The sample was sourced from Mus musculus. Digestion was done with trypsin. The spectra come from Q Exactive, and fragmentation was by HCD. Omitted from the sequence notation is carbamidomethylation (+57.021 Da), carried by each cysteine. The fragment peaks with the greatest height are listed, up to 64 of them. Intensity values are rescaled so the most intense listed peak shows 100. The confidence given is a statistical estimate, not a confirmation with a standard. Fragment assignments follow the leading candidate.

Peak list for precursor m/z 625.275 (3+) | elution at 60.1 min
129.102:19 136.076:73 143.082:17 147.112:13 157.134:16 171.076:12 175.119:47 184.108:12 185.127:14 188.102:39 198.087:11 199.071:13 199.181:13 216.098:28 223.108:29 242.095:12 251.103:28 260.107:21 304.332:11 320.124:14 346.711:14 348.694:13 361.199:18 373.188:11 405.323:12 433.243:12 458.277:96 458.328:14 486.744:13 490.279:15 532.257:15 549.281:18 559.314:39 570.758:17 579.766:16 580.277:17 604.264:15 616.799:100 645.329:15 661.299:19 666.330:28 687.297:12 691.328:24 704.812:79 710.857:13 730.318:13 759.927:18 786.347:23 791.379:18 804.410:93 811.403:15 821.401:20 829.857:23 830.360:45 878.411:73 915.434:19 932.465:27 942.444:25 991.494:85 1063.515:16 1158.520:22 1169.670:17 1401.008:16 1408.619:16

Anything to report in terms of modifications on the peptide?
No modification to report.

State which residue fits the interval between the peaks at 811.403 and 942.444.
A gap of 131.041 fits methionine (M), residue mass 131.040.

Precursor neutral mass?
Neutral mass: 1872.803 Da; formula: (m/z − 1.00728) × 3.

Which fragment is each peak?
[(175.119, "y1 +R"), (458.277, "y4 +PVS"), (559.314, "y5 +T"), (348.694, "y6^2 +H"), (811.403, "y7 +D"), (942.444, "y8 +M"), (1158.520, "y10 +SE"), (579.766, "y10^2"), (661.299, "y11^2 +Y"), (1408.619, "y12 +S"), (704.812, "y12^2"), (786.347, "y13^2 +Y"), (829.857, "y14^2 +S"), (216.098, "b2 +NT"), (570.758, "y10-18^2"), (198.087, "b2-18"), (199.071, "b2-17"), (188.102, "a2"), (136.076, "immonium Y"), (830.360, "y14^2 13C")]

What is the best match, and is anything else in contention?
NTSYSYSEMDHTPVSR
Conf.: secure
Probably co-isolated: QMLSNQTSWR, 2+, precursor 625.80. Ions: b2 260.107, y2 361.199, b3 373.188, y4 549.281, y6 791.379, y7 878.411, y8 991.494